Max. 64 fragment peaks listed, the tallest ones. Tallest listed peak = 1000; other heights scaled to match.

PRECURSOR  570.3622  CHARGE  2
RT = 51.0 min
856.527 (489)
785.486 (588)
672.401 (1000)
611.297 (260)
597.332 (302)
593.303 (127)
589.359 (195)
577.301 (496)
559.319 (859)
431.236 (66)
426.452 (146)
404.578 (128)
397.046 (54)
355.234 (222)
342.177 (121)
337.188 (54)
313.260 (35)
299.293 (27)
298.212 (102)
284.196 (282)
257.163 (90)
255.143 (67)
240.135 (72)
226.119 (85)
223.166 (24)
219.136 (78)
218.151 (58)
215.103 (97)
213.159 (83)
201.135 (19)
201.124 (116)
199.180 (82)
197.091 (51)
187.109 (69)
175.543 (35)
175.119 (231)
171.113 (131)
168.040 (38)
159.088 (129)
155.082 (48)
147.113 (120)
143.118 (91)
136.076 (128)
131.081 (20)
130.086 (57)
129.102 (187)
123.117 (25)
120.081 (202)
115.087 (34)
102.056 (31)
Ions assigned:
* 147.113 = y1
* 218.151 = y2
* 559.319 = y7
* 672.401 = y8
* 785.486 = y9
* 856.527 = y10
* 171.113 = b2
* 284.196 = b3
* 355.234 = b4
* 129.102 = y1-H2O
* 130.086 = y1-NH3
* 201.124 = y2-NH3
* 143.118 = a2
* 213.159 = VL internal
* 298.212 = LAL internal
Best hit: AVLALLGAGGVAK (firm)
Modified residues: none
Chemical formula: C52H94N14O14
Intensity explained: 54%
Cleavages seen: 7 of 12
Neutral mass: 1138.710 Da

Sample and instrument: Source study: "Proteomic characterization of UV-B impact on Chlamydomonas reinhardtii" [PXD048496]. The sample analysed here came from Chlamydomonas reinhardtii. Sample details: material: cells, membrane-enriched pellet; treatment: UV-B; time: 16 h; medium: High Salt Medium. Protein digestion was performed with trypsin. Tandem mass spectra were obtained on Q Exactive HF.